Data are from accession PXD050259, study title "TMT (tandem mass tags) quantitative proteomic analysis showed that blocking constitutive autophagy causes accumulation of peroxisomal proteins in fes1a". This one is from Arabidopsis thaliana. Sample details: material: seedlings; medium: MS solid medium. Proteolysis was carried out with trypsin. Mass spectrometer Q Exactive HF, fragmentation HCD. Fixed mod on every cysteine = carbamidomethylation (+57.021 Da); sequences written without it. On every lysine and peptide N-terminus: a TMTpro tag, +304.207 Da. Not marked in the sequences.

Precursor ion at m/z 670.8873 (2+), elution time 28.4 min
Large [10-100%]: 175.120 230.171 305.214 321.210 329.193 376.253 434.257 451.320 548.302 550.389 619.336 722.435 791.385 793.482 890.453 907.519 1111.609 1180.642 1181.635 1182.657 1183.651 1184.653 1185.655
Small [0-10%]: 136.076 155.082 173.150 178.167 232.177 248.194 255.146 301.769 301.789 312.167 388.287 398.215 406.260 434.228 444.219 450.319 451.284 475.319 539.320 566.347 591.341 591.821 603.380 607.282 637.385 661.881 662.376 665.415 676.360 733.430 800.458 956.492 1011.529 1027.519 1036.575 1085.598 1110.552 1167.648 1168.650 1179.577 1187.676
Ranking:
1. ENAGDVK - 0.99
PTMs: only the fixed ones | Calculated mass: 1339.7593 Da | Matched intensity: 37% | Cleavages seen: 6 of 6 | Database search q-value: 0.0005 | Order not fixed by the main ion series: none
Peaks accounted for: 305.21 whole tag; 406.26 a1; 434.26 b1; 451.32 y1; 548.30 b2; 550.39 y2; 591.34 a3; 619.34 b3; 661.88 parent-H2O++; 662.38 parent-NH3++; 665.42 y3; 676.36 b4; 722.44 y4; 791.39 b5; 793.48 y5; 890.45 b6; 907.52 y6